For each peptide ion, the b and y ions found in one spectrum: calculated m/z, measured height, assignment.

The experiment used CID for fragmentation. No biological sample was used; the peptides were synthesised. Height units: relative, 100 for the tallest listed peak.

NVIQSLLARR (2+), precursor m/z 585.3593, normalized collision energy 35
#1 (175.119,35) (y1)
#2 (214.119,52) (b2)
#3 (314.716,3) (y5²⁺)
#4 (327.203,55) (b3)
#5 (331.220,5) (y2)
#6 (358.232,9) (y6²⁺)
#7 (402.257,15) (y3)
#8 (422.262,17) (y7²⁺)
#9 (455.261,16) (b4)
#10 (478.804,91) (y8²⁺)
#11 (498.303,52) (b9²⁺)
#12 (515.341,24) (y4)
#13 (528.338,29) (y9²⁺)
#14 (542.293,12) (b5)
#15 (628.425,13) (y5)
#16 (655.377,25) (b6)
#17 (715.457,33) (y6)
#18 (768.461,5) (b7)
#19 (839.499,4) (b8)
#20 (843.516,29) (y7)
#21 (956.600,17) (y8)
#22 (995.600,100) (b9)

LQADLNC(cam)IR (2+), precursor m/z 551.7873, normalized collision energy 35
#1 (175.119,3) (y1)
#2 (242.150,25) (b2)
#3 (288.203,2) (y2)
#4 (313.187,8) (b3)
#5 (428.214,6) (b4)
#6 (448.234,5) (y3)
#7 (495.245,12) (y8²⁺)
#8 (541.298,4) (b5)
#9 (562.277,13) (y4)
#10 (655.341,2) (b6)
#11 (675.361,10) (y5)
#12 (790.388,19) (y6)
#13 (815.372,2) (b7)
#14 (861.425,100) (y7)
#15 (928.456,3) (b8)

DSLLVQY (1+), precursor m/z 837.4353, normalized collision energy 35
#1 (310.140,7) (y2)
#2 (316.150,10) (b3)
#3 (409.208,11) (y3)
#4 (429.234,30) (b4)
#5 (522.292,5) (y4)
#6 (528.303,92) (b5)
#7 (635.376,4) (y5)
#8 (656.361,100) (b6)
#9 (722.408,2) (y6)

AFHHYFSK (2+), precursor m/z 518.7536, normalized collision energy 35
#1 (219.113,2) (b2)
#2 (234.145,5) (y2)
#3 (341.171,3) (y5²⁺)
#4 (356.172,14) (b3)
#5 (381.213,8) (y3)
#6 (409.701,100) (y6²⁺)
#7 (445.701,2) (b7²⁺)
#8 (483.235,13) (y7²⁺)
#9 (493.231,7) (b4)
#10 (544.277,14) (y4)
#11 (656.294,7) (b5)
#12 (681.336,36) (y5)
#13 (803.362,10) (b6)
#14 (818.394,13) (y6)
#15 (890.394,7) (b7)

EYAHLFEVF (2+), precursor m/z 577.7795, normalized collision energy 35
#1 (166.086,22) (y1)
#2 (265.155,28) (y2)
#3 (394.197,7) (y3)
#4 (445.706,6) (b7²⁺)
#5 (495.240,97) (b8²⁺)
#6 (501.209,1) (b4)
#7 (541.266,5) (y4)
#8 (614.293,4) (b5)
#9 (654.350,1) (y5)
#10 (761.362,15) (b6)
#11 (791.409,2) (y6)
#12 (862.446,5) (y7)
#13 (890.404,43) (b7)
#14 (989.473,100) (b8)

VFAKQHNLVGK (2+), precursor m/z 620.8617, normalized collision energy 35
#1 (204.134,19) (y2)
#2 (247.144,20) (b2)
#3 (303.203,19) (y3)
#4 (318.181,9) (b3)
#5 (413.222,3) (b7²⁺)
#6 (416.287,19) (y4)
#7 (446.276,6) (b4)
#8 (462.275,24) (y8²⁺)
#9 (469.764,14) (b8²⁺)
#10 (497.793,100) (y9²⁺)
#11 (519.298,24) (b9²⁺)
#12 (530.330,22) (y5)
#13 (547.809,23) (b10²⁺)
#14 (571.327,53) (y10²⁺)
#15 (574.335,28) (b5)
#16 (667.389,48) (y6)
#17 (711.394,17) (b6)
#18 (795.447,52) (y7)
#19 (825.437,9) (b7)
#20 (923.542,25) (y8)
#21 (938.521,35) (b8)
#22 (994.579,39) (y9)
#23 (1037.589,65) (b9)
#24 (1094.611,17) (b10)

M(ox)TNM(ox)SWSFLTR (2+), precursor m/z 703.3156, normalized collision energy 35
#1 (249.090,14) (b2)
#2 (276.167,29) (y2)
#3 (363.133,6) (b3)
#4 (389.251,43) (y3)
#5 (510.169,23) (b4)
#6 (536.319,43) (y4)
#7 (579.274,23) (y9²⁺)
#8 (597.201,11) (b5)
#9 (623.351,100) (y5)
#10 (629.798,11) (y10²⁺)
#11 (783.280,11) (b6)
#12 (809.430,40) (y6)
#13 (870.312,9) (b7)
#14 (896.462,54) (y7)
#15 (1017.380,9) (b8)
#16 (1043.498,29) (y8)
#17 (1130.464,14) (b9)
#18 (1157.541,40) (y9)
#19 (1231.512,11) (b10)
#20 (1258.589,6) (y10)

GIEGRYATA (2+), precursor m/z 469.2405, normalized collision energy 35
#1 (171.113,27) (b2)
#2 (191.103,30) (y2)
#3 (262.140,2) (y3)
#4 (300.155,11) (b3)
#5 (357.177,2) (b4)
#6 (374.193,4) (b7²⁺)
#7 (384.188,57) (y7²⁺)
#8 (425.203,100) (y4)
#9 (440.730,1) (y8²⁺)
#10 (513.278,9) (b5)
#11 (581.304,3) (y5)
#12 (638.326,53) (y6)
#13 (676.341,7) (b6)
#14 (747.378,68) (b7)
#15 (767.368,81) (y7)
#16 (848.426,10) (b8)

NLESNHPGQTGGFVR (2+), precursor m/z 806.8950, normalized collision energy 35
#1 (357.177,3) (b3)
#2 (459.743,1) (y9²⁺)
#3 (528.273,3) (y10²⁺)
#4 (535.299,6) (y5)
#5 (568.260,1) (b11²⁺)
#6 (585.294,2) (y11²⁺)
#7 (628.810,9) (y12²⁺)
#8 (636.346,7) (y6)
#9 (693.331,8) (y13²⁺)
#10 (695.311,32) (b6)
#11 (749.873,6) (y14²⁺)
#12 (764.405,4) (y7)
#13 (792.363,2) (b7)
#14 (821.426,5) (y8)
#15 (849.385,2) (b8)
#16 (918.479,100) (y9)
#17 (977.444,4) (b9)
#18 (1055.538,12) (y10)
#19 (1078.491,1) (b10)
#20 (1135.513,2) (b11)
#21 (1169.581,3) (y11)
#22 (1256.613,7) (y12)
#23 (1385.656,2) (y13)
#24 (1438.671,4) (b14)